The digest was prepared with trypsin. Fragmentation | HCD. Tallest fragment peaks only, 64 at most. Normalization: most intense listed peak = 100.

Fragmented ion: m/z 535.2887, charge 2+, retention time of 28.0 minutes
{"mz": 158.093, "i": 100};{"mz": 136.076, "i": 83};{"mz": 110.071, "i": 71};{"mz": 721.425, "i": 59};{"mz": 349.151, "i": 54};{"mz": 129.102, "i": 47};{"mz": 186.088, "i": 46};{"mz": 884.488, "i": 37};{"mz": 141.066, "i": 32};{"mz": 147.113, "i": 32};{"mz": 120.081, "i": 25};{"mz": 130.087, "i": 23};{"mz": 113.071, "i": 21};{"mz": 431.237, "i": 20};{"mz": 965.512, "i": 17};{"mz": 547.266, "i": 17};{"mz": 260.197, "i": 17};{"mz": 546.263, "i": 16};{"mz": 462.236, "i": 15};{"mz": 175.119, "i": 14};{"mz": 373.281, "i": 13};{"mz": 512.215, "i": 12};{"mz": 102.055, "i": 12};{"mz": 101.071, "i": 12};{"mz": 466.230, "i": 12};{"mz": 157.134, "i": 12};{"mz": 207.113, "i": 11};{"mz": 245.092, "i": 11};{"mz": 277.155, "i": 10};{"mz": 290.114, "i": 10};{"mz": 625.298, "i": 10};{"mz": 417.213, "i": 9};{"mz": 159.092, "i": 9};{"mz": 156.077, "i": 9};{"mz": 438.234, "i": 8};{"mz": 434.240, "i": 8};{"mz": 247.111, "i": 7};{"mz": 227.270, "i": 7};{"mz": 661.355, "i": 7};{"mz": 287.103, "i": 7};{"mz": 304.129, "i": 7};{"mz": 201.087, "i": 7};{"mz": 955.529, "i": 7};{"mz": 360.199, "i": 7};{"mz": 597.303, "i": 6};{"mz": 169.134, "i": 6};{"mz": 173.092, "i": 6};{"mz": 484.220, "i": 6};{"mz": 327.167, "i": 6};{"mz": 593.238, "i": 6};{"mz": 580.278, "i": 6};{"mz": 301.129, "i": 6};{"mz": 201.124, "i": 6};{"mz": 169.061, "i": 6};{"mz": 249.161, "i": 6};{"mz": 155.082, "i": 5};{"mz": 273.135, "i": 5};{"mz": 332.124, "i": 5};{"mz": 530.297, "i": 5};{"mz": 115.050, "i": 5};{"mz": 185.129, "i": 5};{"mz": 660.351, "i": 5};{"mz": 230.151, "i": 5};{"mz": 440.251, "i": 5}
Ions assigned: 147.113 is y_1 +K, 260.197 is y_2 +L, 373.281 is y_3 +L, 721.425 is y_6 +GQY, 884.488 is y_7 +Y, 955.529 is y_8 +A, 186.088 is b_2 +NA, 349.151 is b_3 +Y, 129.102 is y_1-H2O, 130.087 is y_1-NH3, 169.061 is b_2-NH3, 332.124 is b_3-NH3, 158.093 is a_2, 249.161 is internal-YL-CO, 277.155 is internal-YL, 462.236 is internal-GQYL, 512.215 is internal-YGQY, 101.071 is Imm-Q, 136.076 is Imm-Y
Putative peptide: NAYGQYLLK
Est. probability: 0.99
Mods: none; Share of listed intensity explained: 54%; Cleavages seen: 6 of 8; Observed mass: 1068.563 Da